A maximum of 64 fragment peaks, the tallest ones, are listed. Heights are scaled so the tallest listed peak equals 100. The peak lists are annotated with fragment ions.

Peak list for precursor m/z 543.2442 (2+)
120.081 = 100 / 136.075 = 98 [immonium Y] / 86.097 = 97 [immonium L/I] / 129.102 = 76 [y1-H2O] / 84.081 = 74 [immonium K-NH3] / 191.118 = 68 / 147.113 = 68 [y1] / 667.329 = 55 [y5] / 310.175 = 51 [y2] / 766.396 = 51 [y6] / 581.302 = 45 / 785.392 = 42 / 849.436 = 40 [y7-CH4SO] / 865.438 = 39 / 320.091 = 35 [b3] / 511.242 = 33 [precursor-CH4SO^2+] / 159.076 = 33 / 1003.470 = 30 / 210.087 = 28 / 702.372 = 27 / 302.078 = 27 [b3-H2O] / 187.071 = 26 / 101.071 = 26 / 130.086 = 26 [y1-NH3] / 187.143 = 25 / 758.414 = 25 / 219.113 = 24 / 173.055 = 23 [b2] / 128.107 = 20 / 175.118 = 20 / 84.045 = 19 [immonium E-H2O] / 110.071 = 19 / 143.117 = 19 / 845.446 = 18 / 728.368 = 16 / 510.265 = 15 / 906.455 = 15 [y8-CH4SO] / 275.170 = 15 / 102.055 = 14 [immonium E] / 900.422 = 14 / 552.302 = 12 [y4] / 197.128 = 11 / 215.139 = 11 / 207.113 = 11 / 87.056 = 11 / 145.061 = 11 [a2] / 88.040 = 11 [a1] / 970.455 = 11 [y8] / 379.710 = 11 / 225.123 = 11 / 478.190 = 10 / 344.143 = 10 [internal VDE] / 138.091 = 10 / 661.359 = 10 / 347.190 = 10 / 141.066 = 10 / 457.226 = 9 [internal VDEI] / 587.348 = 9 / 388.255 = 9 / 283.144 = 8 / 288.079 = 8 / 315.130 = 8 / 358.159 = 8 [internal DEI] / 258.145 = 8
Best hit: N[+0.9840]GM[+15.9949]VDEIYK
Confidence: near certain
Calculated monoisotopic mass: 1084.4747 Da | Error: -0.8 ppm | Share of listed intensity explained: 50% | Bonds covered: 7 of 8 | Protein: chitinase (SAMN05444388_102313, A0A1M5IZ07) | Species: Flavobacterium johnsoniae | Neutral mass: 1084.474 Da

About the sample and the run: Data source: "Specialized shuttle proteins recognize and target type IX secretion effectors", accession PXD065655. The sample under study is from Flavobacterium johnsoniae. Conditions of this sample: strain: CJ1827 (streptomycin-resistant derivative of ATCC 17061); material: cell lysate; medium: Casitone Yeast Extract (CYE); extract: anti-GFP co-immunoprecipitation after DSSO cross-linking. Peptides were produced with trypsin as the protease. The mass spectrometer was Q Exactive Plus. Where isotope peaks gave a fragment's charge, it was converted to its singly charged m/z.